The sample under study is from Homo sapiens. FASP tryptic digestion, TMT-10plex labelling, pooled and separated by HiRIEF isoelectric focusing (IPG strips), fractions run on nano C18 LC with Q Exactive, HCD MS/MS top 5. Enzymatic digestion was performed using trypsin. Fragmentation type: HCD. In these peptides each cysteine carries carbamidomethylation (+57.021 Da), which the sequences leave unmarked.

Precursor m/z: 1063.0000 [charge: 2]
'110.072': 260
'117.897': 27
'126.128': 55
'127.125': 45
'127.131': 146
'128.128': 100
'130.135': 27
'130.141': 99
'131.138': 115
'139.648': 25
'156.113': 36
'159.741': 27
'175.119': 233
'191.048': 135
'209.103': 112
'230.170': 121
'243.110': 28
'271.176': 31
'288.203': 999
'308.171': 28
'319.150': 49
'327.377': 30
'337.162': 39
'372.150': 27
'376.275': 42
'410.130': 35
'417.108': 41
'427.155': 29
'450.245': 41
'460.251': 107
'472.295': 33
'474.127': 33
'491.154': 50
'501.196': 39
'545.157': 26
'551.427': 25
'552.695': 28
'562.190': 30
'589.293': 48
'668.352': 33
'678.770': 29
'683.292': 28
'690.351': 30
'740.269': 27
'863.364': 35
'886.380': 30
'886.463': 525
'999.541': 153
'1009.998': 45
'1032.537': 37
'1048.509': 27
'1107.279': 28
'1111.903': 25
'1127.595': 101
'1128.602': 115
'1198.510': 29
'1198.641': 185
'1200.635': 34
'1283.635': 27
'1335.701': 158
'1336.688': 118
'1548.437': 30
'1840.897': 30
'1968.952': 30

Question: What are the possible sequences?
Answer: [+43.0058]-M[+15.9949]EGGGAEVHAQLPSLEGDLR (very high)

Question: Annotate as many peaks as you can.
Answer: [(175.119, "y1"), (288.203, "y2"), (460.251, "y4"), (589.293, "y5"), (886.463, "y8"), (999.541, "y9"), (1127.595, "y10"), (1198.641, "y11"), (1335.701, "y12"), (668.352, "y12++"), (191.048, "b1"), (491.154, "b5"), (562.190, "b6"), (271.176, "y2-NH3"), (427.155, "b5-CH4SO"), (863.364, "b9-CH4SO"), (209.103, "internal HA"), (243.110, "internal GGGA"), (308.171, "internal VHA"), (337.162, "internal HAQ"), (450.245, "internal HAQL"), (110.072, "imm. H"), (1128.602, "y10 13C")]

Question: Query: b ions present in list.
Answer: b1, b5 and b6.

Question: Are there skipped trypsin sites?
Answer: Missed sites: 0.